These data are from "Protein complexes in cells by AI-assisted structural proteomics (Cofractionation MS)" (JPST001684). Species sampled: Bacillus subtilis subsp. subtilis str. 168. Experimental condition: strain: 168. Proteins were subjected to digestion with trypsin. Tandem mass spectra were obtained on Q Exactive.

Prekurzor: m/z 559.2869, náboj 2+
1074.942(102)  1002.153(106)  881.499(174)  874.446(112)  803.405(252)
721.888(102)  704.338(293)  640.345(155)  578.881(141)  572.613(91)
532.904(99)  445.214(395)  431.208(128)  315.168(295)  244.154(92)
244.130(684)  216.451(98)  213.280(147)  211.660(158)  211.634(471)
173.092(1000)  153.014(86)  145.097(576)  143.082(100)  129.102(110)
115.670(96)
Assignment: TAAAVSSVHM[+15.9949]K
Assignment confidence: 99%
Modifications: oxidation on M10
Formula: C46H80N14O16S
Calculated monoisotopic mass: 1116.5597 Da
Share of listed intensity explained: 61%
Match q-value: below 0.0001
Protein match: Cyclic pyranopterin monophosphate synthase (moaC, O05520)
Order taken from the database: T1-A2, S6-V8, H9-K11
Peak identities:
y3+	431.208
y6+	704.338
y7+	803.405
y8+	874.446
b2+	173.092
b3+	244.130
b4+	315.168
y1-H2O+	129.102
y6-CH4SO+	640.345
a2+	145.097
int(AA)	143.082